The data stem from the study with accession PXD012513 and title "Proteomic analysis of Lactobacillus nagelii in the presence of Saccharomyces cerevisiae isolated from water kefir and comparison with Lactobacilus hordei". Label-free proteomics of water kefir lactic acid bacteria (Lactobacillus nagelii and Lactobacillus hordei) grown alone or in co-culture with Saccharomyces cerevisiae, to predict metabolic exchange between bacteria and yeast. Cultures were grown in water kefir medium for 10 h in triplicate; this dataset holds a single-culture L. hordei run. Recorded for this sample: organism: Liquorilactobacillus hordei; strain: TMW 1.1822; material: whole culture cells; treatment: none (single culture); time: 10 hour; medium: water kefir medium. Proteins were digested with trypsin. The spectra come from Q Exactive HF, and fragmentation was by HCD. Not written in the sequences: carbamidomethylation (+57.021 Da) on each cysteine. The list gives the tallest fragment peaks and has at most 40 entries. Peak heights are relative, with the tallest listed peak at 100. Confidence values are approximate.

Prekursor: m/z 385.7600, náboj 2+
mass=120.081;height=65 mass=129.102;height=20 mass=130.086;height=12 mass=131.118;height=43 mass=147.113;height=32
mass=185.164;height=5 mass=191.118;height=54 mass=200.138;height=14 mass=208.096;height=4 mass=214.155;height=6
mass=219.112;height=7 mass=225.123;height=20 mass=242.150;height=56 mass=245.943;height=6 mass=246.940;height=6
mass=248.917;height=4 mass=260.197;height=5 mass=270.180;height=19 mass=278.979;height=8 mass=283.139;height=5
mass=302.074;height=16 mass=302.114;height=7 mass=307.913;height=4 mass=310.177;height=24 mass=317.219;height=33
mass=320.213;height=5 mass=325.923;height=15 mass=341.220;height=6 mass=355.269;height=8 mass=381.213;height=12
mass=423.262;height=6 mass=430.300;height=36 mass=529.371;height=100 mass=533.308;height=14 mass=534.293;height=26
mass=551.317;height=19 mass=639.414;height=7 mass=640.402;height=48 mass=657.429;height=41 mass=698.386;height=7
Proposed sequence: LQVLGLK, probability 99%
Formula: C36H67N9O9; Calculated monoisotopic mass: 769.5062 Da; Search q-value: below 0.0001; Observed mass: 769.505 Da; Order not shown by the fragments: none
Fragment matches: 129.10 = y1-H2O | 130.09 = y1-NH3 | 147.11 = y1 | 214.16 = a2 | 225.12 = b2-NH3 | 242.15 = b2 | 260.20 = y2 | 270.18 = int VLG | 317.22 = y3 | 341.22 = b3 | 430.30 = y4 | 529.37 = y5 | 640.40 = y6-NH3 | 657.43 = y6